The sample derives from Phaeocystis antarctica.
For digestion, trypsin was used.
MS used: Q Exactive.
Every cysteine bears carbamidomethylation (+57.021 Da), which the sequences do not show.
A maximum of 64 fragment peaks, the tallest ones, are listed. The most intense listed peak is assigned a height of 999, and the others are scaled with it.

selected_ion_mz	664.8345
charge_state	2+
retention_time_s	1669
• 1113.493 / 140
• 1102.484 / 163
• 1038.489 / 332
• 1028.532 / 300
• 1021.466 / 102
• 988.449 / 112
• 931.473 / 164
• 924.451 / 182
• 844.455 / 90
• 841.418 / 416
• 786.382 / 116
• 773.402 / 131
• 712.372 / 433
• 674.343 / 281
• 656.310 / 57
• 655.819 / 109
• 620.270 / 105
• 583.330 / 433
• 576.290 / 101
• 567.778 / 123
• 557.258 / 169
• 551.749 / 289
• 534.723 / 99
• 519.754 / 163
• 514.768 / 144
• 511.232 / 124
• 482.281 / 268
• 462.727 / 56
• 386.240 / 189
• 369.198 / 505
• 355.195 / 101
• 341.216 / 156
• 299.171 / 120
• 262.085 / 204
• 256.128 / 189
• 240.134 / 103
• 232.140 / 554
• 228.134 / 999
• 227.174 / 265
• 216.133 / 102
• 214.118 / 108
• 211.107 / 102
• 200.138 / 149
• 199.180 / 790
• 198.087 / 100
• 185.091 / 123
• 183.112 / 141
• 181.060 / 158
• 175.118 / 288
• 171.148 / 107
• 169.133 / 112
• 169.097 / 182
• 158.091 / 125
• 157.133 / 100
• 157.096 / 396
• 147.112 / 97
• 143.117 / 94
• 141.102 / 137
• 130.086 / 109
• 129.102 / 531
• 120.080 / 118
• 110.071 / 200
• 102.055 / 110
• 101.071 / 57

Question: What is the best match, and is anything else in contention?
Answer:
#1 LLNM[+15.9949]EETLHGR | 99%

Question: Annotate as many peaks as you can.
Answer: imm. E at 102.055; imm. H at 110.071; y1-NH3 at 158.091; y1 at 175.118; a2 at 199.180; b2 at 227.174; y2 at 232.140; b3 at 341.216; y3 at 369.198; y4 at 482.281; y9-CH4SO++ at 519.754; y9++ at 551.749; y5 at 583.330; y6 at 712.372; y7 at 841.418; y8-CH4SO at 924.451; y8 at 988.449; y9-CH4SO at 1038.489; y9 at 1102.484

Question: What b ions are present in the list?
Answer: b2 and b3.

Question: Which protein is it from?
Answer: Clp protease ATP binding subunit (clpC, G9FI96), residues 505 to 515.

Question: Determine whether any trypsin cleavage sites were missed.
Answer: No missed cleavages.

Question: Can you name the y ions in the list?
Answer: y1, y2, y3, y4, y5, y6, y7, y8 and y9.